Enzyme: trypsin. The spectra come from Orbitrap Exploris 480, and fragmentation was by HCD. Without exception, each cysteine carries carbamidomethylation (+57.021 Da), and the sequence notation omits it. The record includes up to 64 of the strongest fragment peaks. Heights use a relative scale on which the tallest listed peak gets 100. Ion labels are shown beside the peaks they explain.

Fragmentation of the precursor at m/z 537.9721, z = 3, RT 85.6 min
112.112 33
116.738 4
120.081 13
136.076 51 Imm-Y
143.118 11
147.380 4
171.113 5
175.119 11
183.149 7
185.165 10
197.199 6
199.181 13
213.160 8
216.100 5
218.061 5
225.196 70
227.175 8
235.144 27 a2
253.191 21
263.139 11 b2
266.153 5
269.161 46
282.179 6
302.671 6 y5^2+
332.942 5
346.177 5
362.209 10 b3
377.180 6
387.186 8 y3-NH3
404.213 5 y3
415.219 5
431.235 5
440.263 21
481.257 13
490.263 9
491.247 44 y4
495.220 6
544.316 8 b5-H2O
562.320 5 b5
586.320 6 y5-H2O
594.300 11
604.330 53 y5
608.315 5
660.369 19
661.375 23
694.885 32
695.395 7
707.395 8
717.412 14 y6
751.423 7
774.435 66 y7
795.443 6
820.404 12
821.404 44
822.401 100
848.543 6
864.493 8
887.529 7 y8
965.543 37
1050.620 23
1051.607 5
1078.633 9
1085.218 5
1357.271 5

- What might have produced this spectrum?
  YVVLSYLGLLSQEK
Confidence in the match: 99%

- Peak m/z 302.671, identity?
  At m/z 302.671: y5^2+, corresponding to the last 5 residues (LSQEK), charge 2+.

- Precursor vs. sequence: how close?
  Error in ppm: +1.6 (calculated m/z 537.9713).